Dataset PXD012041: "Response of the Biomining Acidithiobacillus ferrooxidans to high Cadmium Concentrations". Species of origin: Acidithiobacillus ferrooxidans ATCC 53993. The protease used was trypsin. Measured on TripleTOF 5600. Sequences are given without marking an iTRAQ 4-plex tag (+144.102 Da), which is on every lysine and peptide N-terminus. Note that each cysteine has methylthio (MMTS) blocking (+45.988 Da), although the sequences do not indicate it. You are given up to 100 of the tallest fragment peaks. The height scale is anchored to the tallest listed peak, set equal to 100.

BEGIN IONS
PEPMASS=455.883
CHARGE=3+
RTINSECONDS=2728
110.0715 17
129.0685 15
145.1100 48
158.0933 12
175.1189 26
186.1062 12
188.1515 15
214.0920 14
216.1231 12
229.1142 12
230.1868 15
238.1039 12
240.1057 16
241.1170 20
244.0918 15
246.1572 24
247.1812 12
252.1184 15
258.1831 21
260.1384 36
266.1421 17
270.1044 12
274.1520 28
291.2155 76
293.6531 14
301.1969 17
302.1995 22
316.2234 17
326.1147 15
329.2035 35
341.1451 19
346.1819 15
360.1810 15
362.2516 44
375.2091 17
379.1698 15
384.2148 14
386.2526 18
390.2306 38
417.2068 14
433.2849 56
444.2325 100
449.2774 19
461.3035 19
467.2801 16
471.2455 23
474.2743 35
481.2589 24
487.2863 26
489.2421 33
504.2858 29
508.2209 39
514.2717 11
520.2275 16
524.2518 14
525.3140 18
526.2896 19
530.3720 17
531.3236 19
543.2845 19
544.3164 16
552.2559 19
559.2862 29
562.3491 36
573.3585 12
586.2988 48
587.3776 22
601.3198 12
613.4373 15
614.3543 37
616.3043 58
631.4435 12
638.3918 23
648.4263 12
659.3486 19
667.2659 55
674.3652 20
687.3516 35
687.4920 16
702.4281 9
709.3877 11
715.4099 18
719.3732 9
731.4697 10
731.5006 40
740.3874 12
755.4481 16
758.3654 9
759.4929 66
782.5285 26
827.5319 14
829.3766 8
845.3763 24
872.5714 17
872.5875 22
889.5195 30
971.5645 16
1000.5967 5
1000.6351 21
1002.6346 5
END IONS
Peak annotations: 145.11 tag ion, 158.09 y1-NH3, 175.12 y1, 246.16 y2, 260.14 b1, 293.65 y5 2+, 489.24 y4, 524.25 a3, 586.30 y5, 667.27 b4
Proposed peptide: DYEDIPENAR (prob. 90%)
Molecular formula: C55[13C]3H88N15[15N]O22 | Monoisotopic mass: 1364.6330 Da | Explained intensity: 14% | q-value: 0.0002 | Taxon: Acidithiobacillus ferrooxidans | Order not fixed by the main ion series: Y2-D4, E7-N8